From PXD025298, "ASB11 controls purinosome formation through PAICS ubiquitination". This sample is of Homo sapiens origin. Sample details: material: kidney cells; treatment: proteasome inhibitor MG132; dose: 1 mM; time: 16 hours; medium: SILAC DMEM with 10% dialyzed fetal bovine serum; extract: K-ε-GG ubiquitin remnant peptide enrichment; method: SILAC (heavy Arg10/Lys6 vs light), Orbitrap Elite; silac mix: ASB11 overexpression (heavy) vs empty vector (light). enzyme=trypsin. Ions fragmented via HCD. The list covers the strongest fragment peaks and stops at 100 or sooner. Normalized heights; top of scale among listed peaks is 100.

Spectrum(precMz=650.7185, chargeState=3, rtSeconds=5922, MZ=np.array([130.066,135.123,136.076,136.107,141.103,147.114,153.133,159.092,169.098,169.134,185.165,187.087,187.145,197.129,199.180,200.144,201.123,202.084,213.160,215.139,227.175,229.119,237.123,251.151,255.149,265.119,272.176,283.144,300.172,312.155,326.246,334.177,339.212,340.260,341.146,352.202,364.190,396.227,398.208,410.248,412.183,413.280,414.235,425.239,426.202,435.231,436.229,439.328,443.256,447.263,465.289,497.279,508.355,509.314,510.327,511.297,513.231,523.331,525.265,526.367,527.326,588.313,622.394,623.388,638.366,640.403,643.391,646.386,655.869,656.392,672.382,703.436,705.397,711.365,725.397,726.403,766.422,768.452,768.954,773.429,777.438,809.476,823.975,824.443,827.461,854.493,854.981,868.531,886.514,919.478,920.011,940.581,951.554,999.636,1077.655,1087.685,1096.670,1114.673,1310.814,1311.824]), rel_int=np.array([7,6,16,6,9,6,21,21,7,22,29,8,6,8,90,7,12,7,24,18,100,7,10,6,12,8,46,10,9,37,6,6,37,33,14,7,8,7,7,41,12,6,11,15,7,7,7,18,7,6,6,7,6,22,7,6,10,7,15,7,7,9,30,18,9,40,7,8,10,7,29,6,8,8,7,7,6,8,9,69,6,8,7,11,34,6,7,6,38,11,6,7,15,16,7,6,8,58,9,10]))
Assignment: LLIVSNPVDILTYVAWK(+6)
Confidence: about even
Could also be: LIIVSNPVDILTYVAWK(+6) (about even)
The I/L forms fit the peaks equally well.
Precursor neutral mass: 1949.134 Da
Fragment ions under the best match:
y1-H2O	135.123
imm. Y	136.076
y1-NH3	136.107
y1	153.133
imm. W	159.092
int PV-CO	169.134
int IV-CO	185.165
int LT-CO	187.145
int PV	197.129
a2	199.180
int DI-CO	201.123
int SN	202.084
int IV	213.160
int LT	215.139
b2	227.175
int DI	229.119
int TY-CO	237.123
int TY	265.119
int PVD	312.155
int LIV	326.246
int YVA	334.177
y2	339.212
b3	340.260
int TYV	364.190
int VSNP	398.208
y3	410.248
int LIVS	413.280
int IVSN	414.235
int PVDI	425.239
int NPVD	426.202
b4	439.328
int DILT	443.256
y4	509.314
y4 isotope	510.327
b6-H2O	622.394
b6-H2O isotope	623.388
b6	640.403
y5	672.382
y6	773.429
y7	886.514
b9	951.554